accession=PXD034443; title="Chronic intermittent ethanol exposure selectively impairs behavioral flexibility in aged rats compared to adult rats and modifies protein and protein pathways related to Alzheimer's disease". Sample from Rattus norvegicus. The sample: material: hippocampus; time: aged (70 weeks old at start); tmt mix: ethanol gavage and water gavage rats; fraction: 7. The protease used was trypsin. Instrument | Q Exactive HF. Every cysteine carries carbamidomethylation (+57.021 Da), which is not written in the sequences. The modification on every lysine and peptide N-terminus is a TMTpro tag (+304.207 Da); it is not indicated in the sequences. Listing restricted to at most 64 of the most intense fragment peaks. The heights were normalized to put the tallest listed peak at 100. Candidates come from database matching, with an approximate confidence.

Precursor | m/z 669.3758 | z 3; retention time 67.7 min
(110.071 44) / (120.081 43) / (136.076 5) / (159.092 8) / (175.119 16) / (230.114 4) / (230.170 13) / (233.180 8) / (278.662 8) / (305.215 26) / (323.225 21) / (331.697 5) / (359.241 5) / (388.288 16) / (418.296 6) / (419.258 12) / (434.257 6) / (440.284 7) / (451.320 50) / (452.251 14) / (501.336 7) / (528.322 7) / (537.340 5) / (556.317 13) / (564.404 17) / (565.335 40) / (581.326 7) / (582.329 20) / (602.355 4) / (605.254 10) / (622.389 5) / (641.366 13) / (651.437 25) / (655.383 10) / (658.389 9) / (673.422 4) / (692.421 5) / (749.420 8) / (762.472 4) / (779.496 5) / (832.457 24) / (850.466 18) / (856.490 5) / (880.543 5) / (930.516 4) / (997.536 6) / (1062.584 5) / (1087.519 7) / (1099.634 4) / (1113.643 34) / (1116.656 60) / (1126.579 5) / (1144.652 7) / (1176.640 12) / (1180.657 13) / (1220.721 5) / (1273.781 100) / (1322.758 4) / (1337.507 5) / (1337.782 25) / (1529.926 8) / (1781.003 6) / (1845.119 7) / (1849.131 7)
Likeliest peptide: M[+15.9949]LPSTFETQSIK
Reliability: 99%
Modified residues: oxidation on M1; Chemical formula: C77[13C]14H150N16[15N]4O27S; Error: +0.2 ppm; Neutral mass: 2005.106 Da; Peptide ends: one end was not made by the enzyme; Order not fixed by the main ion series: P3-S4
Interpreted peaks: [(120.081, "F immonium"), (305.215, "intact tag"), (451.320, "y1"), (452.251, "b1"), (501.336, "b2-CH4SO"), (537.340, "a2"), (564.404, "y2"), (565.335, "b2"), (651.437, "y3"), (749.420, "b4"), (762.472, "y4-NH3"), (779.496, "y4"), (832.457, "b5-H2O"), (850.466, "b5"), (880.543, "y5"), (997.536, "b6"), (1062.584, "b7-CH4SO"), (1126.579, "b7")]